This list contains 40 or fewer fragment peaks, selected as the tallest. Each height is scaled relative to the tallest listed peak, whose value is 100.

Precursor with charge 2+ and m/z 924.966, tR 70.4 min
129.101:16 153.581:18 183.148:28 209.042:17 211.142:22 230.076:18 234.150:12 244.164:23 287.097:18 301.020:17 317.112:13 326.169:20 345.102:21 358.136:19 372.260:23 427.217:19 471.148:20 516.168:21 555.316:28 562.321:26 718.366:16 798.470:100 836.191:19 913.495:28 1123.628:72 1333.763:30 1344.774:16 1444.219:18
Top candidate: [+43.0058]-DADGNPLPIDPLTDKPK
Certainty: 0.85
Other possibilities: none in contention
Chemical formula: C80H129N21O29; Cleavages seen: 8 of 16; From protein: Putative Nitrite oxidoreductase, cytochrome c containing membrane subunit (NITMOv2_3640, A0A0K2GHE3); Precursor neutral mass: 1847.917 Da
Ions assigned:
129.101 16 y1-H2O
153.581 18 unassigned
183.148 28 internal PL-CO
209.042 17 unassigned
211.142 22 internal PL
230.076 18 b2
234.150 12 unassigned
244.164 23 y2
287.097 18 internal DGN
301.020 17 unassigned
317.112 13 a3
326.169 20 internal PID
345.102 21 b3
358.136 19 internal ADGN
372.260 23 y3
427.217 19 internal DPLT
471.148 20 unassigned
516.168 21 b5
555.316 28 unassigned
562.321 26 y10^2
718.366 16 unassigned
798.470 100 y7
836.191 19 unassigned
913.495 28 y8
1123.628 72 y10
1333.763 30 y12
1344.774 16 unassigned
1444.219 18 unassigned

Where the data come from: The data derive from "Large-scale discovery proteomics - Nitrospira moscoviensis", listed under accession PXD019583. Organism(s): Nitrospira moscoviensis. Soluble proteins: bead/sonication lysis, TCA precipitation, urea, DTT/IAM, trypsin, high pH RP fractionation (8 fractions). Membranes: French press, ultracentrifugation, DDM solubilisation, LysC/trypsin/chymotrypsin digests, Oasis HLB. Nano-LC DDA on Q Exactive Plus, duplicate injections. Conditions of this sample: run type: fraction series; strain: M-1; genome: NZ_CP011801.1; material: cells; medium: NOB mineral salts medium with nitrite; setting: membrane bioreactor, steady state; extract: soluble protein fraction, high pH reversed-phase fractionated; fraction: high pH fraction 2. The peptides come from proteins digested with trypsin.